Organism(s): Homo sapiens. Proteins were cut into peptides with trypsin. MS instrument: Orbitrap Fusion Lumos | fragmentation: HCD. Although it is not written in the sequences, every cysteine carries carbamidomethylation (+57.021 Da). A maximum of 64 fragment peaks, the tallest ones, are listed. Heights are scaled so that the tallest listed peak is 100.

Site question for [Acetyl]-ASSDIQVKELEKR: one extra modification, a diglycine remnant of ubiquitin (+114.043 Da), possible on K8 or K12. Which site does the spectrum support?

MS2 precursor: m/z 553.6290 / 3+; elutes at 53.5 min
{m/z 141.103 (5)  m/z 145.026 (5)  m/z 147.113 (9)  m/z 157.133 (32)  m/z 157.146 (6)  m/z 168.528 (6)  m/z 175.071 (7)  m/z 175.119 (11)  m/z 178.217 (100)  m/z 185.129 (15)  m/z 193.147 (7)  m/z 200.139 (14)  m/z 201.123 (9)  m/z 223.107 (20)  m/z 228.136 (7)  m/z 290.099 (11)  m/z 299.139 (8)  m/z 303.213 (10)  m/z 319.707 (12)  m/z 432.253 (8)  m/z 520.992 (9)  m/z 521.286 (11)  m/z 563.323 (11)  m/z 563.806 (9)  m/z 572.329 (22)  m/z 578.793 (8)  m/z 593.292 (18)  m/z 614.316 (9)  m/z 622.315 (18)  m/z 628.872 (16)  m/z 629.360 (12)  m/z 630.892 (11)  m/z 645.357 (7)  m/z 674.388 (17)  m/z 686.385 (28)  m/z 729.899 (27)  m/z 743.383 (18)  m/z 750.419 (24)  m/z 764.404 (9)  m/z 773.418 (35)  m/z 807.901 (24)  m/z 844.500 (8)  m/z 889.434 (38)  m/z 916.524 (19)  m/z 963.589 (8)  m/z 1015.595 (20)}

Ion evidence (y2 at 303.213, b10 2+ at 614.316 and y5 at 674.388) fits K8, not K12. K8 is the modified position, so the peptide reads [Acetyl]-ASSDIQVK[GG]ELEKR.

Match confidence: 99%
Annotated peaks: 175.119 [y1], 290.099 [internal SSD], 303.213 [y2], 432.253 [y3], 563.323 [y8-H2O 2+], 572.329 [y8 2+], 614.316 [b10 2+], 628.872 [y9 2+], 674.388 [y5], 686.385 [y10 2+], 729.899 [y11 2+], 764.404 [y12-H2O 2+], 773.418 [y12 2+], 916.524 [y6], 1015.595 [y7]